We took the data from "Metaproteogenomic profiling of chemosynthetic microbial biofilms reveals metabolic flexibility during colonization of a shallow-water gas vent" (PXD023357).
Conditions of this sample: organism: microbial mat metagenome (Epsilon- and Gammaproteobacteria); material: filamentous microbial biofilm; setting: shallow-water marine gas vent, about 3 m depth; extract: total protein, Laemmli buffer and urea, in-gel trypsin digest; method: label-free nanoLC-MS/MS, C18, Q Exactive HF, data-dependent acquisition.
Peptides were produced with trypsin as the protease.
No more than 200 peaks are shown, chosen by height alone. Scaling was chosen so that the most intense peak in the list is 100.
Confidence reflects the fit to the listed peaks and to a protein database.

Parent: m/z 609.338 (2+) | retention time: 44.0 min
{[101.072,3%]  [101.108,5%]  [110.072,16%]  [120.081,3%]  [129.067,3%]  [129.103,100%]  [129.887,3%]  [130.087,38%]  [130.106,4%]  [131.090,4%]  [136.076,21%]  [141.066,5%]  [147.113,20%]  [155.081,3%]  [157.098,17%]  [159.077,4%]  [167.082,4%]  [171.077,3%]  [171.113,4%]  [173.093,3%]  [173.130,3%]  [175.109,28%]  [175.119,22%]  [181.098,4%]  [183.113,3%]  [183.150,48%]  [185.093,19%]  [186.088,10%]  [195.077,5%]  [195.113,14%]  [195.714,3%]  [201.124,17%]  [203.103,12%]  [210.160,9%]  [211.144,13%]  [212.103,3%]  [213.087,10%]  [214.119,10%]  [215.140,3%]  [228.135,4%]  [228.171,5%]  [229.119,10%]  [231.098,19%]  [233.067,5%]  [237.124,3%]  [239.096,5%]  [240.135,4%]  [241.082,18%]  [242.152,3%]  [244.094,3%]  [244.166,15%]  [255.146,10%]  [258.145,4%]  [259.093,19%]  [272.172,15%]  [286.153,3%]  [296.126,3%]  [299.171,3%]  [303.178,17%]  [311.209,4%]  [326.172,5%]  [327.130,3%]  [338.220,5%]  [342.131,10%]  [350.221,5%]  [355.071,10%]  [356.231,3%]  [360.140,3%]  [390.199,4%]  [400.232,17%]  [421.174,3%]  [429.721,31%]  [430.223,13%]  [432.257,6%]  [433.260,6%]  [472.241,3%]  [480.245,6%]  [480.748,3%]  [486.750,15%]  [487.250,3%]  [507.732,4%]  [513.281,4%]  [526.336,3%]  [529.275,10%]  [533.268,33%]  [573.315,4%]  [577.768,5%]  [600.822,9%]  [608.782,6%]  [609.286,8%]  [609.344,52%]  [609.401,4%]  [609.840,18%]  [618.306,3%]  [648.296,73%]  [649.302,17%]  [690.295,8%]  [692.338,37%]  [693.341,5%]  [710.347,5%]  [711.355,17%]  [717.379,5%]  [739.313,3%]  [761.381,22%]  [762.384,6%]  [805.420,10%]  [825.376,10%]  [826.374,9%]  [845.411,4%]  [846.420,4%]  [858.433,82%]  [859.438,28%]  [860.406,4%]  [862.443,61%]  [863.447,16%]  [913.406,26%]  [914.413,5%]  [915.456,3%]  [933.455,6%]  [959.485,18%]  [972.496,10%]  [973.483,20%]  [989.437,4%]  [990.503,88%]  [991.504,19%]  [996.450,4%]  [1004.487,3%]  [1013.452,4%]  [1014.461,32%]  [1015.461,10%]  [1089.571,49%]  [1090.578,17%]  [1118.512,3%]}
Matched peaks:
mz,ion
175.12,y1
272.17,y2
400.23,y3
529.28,y4
692.34,y5
805.42,y6
862.44,y7
990.50,y8
1089.57,y9
228.17,b2
356.23,b3
526.34,b5
255.15,y2-NH3
845.41,y7-NH3
972.50,y8-H2O
973.48,y8-NH3
486.75,y8-H2O++
210.16,b2-H2O
211.14,b2-NH3
338.22,b3-H2O
513.28,b9-H2O++
101.11,a1
600.82,precursor-NH3++
299.17,int(QGI)
421.17,int(YEQ)
101.07,imm Q
136.08,imm Y
487.25,y8-H2O++ M+1
693.34,y5 M+1
846.42,y7-NH3 M+1
863.45,y7 M+1
991.50,y8 M+1
1090.58,y9 M+1
Peptide call: KVQGIYEQPR, near certain
Share of listed intensity explained: 30% | Cleavages seen: 9 of 9 | Neutral mass: 1216.661 Da